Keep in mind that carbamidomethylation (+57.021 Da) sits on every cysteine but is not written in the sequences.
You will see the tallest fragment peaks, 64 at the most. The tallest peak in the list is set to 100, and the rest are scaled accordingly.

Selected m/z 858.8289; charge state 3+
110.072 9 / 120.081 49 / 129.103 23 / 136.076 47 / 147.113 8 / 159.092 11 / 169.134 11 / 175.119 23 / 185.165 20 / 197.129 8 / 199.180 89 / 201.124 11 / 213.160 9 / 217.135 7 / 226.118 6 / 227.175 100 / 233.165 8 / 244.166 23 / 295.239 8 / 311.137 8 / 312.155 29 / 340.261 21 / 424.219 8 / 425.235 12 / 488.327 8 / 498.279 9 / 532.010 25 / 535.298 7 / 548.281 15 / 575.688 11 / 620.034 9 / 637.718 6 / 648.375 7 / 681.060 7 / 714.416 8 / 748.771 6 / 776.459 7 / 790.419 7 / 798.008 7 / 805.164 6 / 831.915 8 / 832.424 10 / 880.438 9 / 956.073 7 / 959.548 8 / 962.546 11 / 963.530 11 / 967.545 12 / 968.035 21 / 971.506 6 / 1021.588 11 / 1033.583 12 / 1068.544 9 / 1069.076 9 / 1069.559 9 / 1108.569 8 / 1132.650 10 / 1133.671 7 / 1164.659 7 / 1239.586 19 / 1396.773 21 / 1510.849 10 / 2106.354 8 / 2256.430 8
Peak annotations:
* 147.113 = y1 +K
* 244.166 = y2 +P
* 648.375 = y6
* 776.459 = y7 +K
* 962.546 = y8 +W
* 1033.583 = y9 +A
* 1132.650 = y10 +V
* 1396.773 = y12 +TY
* 967.545 = y17++
* 227.175 = b2 +LL
* 340.261 = b3 +I
* 129.103 = y1-H2O
* 199.180 = a2
* 169.134 = PV-CO internal
* 185.165 = IV-CO internal
* 197.129 = PV internal
* 201.124 = IS internal
* 213.160 = IV internal
* 312.155 = PVD internal
* 120.081 = immonium F
* 136.076 = immonium Y
* 159.092 = immonium W
Plausible peptides:
* LLIVSNPVDILTYVAWKISGFPK via the M+1 peak - probable
PTMs: none
Molecular formula: C125H197N27O31
Calculated mass: 2572.4669 Da
Share of listed intensity explained: 57%

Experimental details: This sample is of Homo sapiens origin. Digested with trypsin. Fragmented using HCD.